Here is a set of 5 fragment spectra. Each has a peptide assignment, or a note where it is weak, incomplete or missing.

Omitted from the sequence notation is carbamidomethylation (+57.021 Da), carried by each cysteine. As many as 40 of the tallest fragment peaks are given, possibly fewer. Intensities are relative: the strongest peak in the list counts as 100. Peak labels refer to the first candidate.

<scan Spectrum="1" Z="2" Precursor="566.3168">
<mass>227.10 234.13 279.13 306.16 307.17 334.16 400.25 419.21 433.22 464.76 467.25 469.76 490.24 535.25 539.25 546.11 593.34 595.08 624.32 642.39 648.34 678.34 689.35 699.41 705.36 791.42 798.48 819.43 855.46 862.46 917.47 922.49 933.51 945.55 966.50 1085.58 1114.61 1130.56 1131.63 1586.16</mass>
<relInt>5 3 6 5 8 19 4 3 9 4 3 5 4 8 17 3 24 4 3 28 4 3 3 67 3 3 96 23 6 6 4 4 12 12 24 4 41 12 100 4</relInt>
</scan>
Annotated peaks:
642.39 → y5
699.41 → y6
798.48 → y7
945.55 → y8
334.16 → b2
433.22 → b3
464.76 → y8-NH3++
306.16 → a2
1131.63 → precursor
What it could be: {"WFVGPGVK[hydroxyisobutyryl]R": "90%"}
Backbone bonds with an ion: 4 of 8
Residues the ladder does not order: P5-R9

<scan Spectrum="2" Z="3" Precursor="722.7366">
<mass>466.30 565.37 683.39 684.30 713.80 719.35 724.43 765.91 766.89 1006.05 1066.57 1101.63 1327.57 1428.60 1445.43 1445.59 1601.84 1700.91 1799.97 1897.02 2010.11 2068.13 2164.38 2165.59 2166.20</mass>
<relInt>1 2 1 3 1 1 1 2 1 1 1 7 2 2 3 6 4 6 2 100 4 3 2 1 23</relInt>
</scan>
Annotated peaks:
765.91 → y13++
1601.84 → y14
1700.91 → y15
1799.97 → y16
1897.02 → y17
2010.11 → y18
466.30 → b5
565.37 → b6
1066.57 → b11
2166.20 → precursor
What it could be: {"VGIPVVAVESDPKQLDTAK[Lactyl]K": "25%", "VGIPVVAVESDPK[Lactyl]QLDTAKK": "10%"}
Too few site-determining ions to place the modification firmly.

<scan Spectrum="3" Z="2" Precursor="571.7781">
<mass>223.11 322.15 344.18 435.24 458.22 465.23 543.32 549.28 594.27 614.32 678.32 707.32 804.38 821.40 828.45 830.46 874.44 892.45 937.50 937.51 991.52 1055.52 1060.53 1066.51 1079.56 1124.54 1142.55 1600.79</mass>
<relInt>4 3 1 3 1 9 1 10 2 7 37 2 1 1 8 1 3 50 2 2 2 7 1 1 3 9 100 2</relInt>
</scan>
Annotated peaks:
322.15 → y2
435.24 → y3
549.28 → y4
678.32 → y5
892.45 → y6
1055.52 → y7
465.23 → b3
594.27 → b4
821.40 → b6
614.32 → y5-CH4SO
828.45 → y6-CH4SO
874.44 → y6-H2O
991.52 → y7-CH4SO
804.38 → b6-NH3
223.11 → a2
1142.55 → precursor
344.18 → int K[hydroxyisobutyryl]E
458.22 → int K[hydroxyisobutyryl]EN
What it could be: {"SYK[hydroxyisobutyryl]ENIM[Oxidation]R": "90%"}
Backbone bonds with an ion: 6 of 7
Residues the ladder does not order: M7-R8

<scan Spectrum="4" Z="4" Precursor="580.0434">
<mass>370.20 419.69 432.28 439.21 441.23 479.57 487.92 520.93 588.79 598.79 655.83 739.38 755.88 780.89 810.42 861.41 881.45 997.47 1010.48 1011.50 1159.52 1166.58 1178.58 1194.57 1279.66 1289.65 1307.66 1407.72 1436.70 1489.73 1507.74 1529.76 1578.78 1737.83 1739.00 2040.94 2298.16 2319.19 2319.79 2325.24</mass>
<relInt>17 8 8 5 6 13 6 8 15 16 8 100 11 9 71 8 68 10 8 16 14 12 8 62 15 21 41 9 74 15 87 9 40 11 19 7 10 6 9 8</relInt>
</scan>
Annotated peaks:
432.28 → y4
739.38 → y6
370.20 → y6++
810.42 → y7
881.45 → y8
441.23 → y8++
439.21 → b4
419.69 → b7++
1194.57 → b10
1307.66 → b11
1436.70 → b12
479.57 → b12+++
1507.74 → b13
1578.78 → b14
1289.65 → b11-H2O
1489.73 → b13-H2O
780.89 → b14-H2O++
2040.94 → b18-NH3
1166.58 → a10
1279.66 → a11
What it could be: {"HMGLFDHAAK[hydroxyisobutyryl]IEAACFATIK": "40%"}

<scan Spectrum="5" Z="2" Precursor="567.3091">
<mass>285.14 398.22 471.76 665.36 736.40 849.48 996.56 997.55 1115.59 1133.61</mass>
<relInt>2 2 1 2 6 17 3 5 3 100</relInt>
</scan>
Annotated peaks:
665.36 → y4
736.40 → y5
849.48 → y6
996.56 → y7
285.14 → b2
398.22 → b3
1133.61 → precursor
What it could be: {"HFIAEFK[hydroxyisobutyryl]R": "90%"}
Backbone bonds with an ion: 4 of 7
Cleavage: one end was not made by the enzyme
Residues the ladder does not order: E5-R8

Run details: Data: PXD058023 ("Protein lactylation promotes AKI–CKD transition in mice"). Sample origin: Mus musculus. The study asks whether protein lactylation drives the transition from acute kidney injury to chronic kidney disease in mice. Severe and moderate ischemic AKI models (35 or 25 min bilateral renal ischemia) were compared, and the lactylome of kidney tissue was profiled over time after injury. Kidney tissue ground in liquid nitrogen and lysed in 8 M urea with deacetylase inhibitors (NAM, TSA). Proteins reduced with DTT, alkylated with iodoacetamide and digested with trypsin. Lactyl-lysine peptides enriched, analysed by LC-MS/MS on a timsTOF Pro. Digested with trypsin. The measurements were made on timsTOF Pro. Peaks come from MaxQuant's processed lists, in which most multiply charged fragments are given as 1+.